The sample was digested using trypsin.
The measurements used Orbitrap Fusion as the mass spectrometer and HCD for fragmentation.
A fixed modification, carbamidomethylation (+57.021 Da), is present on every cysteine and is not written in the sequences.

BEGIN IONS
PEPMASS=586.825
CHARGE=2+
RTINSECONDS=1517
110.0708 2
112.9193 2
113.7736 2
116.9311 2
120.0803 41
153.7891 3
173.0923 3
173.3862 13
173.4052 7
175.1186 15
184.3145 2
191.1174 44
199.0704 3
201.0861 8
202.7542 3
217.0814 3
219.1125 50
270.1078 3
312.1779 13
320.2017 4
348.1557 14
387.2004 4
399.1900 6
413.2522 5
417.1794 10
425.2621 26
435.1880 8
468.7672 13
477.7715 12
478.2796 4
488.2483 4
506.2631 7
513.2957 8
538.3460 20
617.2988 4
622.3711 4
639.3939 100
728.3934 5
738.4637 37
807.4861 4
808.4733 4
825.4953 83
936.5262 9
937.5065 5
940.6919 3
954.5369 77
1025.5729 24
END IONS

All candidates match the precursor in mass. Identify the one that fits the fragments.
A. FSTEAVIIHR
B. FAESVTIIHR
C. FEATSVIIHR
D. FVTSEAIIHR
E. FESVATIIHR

Best fit: B

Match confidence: near certain, 99%
Peak identities:
175.1186,y1
312.1779,y2
425.2621,y3
538.3460,y4
639.3939,y5
320.2017,y5++
738.4637,y6
825.4953,y7
413.2522,y7++
954.5369,y8
477.7715,y8++
1025.5729,y9
513.2957,y9++
219.1125,b2
348.1557,b3
435.1880,b4
622.3711,y5-NH3
807.4861,y7-H2O
808.4733,y7-NH3
936.5262,y8-H2O
937.5065,y8-NH3
468.7672,y8-H2O++
417.1794,b4-H2O
617.2988,b6-H2O
191.1174,a2
173.0923,internal AE-CO
199.0704,internal ES-H2O
201.0861,internal AE
217.0814,internal ES
110.0708,Imm-H
120.0803,Imm-F